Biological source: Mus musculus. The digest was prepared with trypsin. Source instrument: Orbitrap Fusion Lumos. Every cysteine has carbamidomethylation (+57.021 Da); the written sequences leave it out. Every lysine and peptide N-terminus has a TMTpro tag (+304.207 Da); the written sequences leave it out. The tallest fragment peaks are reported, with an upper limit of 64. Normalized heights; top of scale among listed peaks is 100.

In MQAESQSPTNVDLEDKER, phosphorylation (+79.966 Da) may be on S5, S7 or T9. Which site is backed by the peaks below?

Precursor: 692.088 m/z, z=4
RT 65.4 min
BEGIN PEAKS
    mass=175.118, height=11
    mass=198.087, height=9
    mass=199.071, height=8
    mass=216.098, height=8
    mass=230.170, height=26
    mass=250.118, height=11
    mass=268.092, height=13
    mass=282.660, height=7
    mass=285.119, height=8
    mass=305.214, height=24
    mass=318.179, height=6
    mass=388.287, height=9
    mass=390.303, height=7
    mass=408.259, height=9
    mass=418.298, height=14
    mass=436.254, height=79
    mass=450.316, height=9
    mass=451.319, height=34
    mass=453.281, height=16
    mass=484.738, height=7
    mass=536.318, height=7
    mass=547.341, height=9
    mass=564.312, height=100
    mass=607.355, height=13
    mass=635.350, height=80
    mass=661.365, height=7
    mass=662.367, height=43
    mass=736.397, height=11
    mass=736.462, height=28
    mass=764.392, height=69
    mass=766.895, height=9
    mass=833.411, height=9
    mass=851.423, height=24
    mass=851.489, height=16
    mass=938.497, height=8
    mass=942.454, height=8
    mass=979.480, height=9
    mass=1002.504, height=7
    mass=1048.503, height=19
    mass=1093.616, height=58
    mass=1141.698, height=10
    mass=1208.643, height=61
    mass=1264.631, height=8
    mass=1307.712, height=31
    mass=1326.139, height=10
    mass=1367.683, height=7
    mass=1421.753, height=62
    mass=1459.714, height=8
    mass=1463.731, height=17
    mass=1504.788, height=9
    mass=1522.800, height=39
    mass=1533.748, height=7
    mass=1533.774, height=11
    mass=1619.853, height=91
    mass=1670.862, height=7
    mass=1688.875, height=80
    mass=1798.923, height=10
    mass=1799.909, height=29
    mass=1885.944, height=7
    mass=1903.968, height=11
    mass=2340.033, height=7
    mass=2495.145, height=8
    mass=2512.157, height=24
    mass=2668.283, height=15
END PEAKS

The assignment to S7 agrees with b5 at 851.423 and b6 at 979.480, while the assignment to S5 does not. The ions y10 at 1522.800 and y11 at 1619.853 fit S7 and not T9. The modification resides on S7; written in full, MQAESQS(ph)PTNVDLEDKER.

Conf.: 0.98
Ion assignments: 564.312 = b2, 1619.853 = y11, 1688.875 = y12-H3PO4, 635.350 = b3, 436.254 = b1, 764.392 = b4, 1421.753 = y9, 1208.643 = y7, 1093.616 = y6, 1522.800 = y10, 1307.712 = y8, 736.462 = y3, 851.423 = b5, 305.214 = intact tag, 1048.503 = b7-H3PO4, 851.489 = y4, 607.355 = a3, 736.397 = a4, 1903.968 = y14-H3PO4, 175.118 = y1, 198.087 = int SQ-H2O, 408.259 = a1, 833.411 = b5-H2O, 979.480 = b6, 1504.788 = y10-H2O, 216.098 = int SQ, 1459.714 = b11-H3PO4, 536.318 = a2